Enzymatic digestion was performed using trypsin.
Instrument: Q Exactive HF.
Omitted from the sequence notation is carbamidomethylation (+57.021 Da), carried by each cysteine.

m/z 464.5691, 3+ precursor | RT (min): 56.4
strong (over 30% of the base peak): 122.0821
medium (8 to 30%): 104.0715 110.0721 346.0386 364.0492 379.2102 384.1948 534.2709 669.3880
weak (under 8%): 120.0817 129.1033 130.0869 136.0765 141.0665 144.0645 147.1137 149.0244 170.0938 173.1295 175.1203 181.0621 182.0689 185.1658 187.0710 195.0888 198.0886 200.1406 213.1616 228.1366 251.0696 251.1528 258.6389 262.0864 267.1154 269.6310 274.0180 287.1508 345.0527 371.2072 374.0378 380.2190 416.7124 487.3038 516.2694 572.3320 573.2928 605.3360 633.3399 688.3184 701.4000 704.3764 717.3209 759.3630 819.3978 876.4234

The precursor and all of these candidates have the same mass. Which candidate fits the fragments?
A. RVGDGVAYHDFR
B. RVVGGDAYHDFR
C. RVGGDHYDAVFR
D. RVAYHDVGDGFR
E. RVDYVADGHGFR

Best fit: E
Matched b and y ions stand at 1 for A, 1 for B, 1 for C, 2 for D and 14 for E.

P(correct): 0.99
Interpreted peaks: 110.0721 H immonium, 120.0817 F immonium, 136.0765 Y immonium, 175.1203 y1, 258.6389 y4 2+, 287.1508 y5 2+, 371.2072 b3, 379.2102 y3, 516.2694 y4, 534.2709 b4, 573.2928 y5, 633.3399 b5, 688.3184 y6, 704.3764 b6, 759.3630 y7, 819.3978 b7, 876.4234 b8